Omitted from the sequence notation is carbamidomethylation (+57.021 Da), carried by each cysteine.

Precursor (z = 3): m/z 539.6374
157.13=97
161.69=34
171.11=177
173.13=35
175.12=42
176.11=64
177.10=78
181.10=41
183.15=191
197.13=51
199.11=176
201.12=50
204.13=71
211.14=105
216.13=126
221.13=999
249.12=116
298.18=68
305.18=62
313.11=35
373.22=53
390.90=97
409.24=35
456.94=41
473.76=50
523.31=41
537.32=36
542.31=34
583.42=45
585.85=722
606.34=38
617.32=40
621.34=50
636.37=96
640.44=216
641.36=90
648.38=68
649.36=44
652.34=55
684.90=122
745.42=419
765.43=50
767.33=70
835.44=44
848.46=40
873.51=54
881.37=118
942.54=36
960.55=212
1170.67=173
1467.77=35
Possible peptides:
1. TFPTPISKPPVFTGK (prob. 0.99)
Mods: none
Elemental formula: C78H121N17O20
Calculated mass: 1615.8974 Da
Error: -4.3 ppm
Matched intensity: 72%
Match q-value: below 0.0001
Precursor neutral mass: 1615.890 Da
Stretches of unproven order: T1-F2, S7-K8, P10-F12, G14-K15
What each peak is: [(204.13, "y2"), (305.18, "y3"), (648.38, "y6"), (745.42, "y7"), (373.22, "y7++"), (960.55, "y9"), (537.32, "y10++"), (1170.67, "y11"), (585.85, "y11++"), (636.37, "y12++"), (684.90, "y13++"), (249.12, "b2"), (942.54, "y9-H2O"), (221.13, "a2"), (171.11, "internal PT-CO"), (173.13, "internal IS-CO"), (181.10, "internal PT-H2O"), (183.15, "internal PI-CO"), (197.13, "internal PV"), (199.11, "internal PT"), (201.12, "internal IS"), (211.14, "internal PI"), (216.13, "internal SK"), (298.18, "internal PIS")]
Probably mixed in: HNELTGDNVGPLILK [z=3] - y5 583.42, y6 640.44, b7 767.33, b8 881.37

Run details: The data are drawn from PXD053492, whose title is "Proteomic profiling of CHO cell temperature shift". The biological material was derived from Cricetulus griseus. Recorded for this sample: strain: CHO-K1 (monoclonal antibody producing); material: cells; medium: SFM-II; treatment: 37 °C (no shift). Protein digestion was performed with trypsin. Instrument = Orbitrap Eclipse; fragmentation = HCD.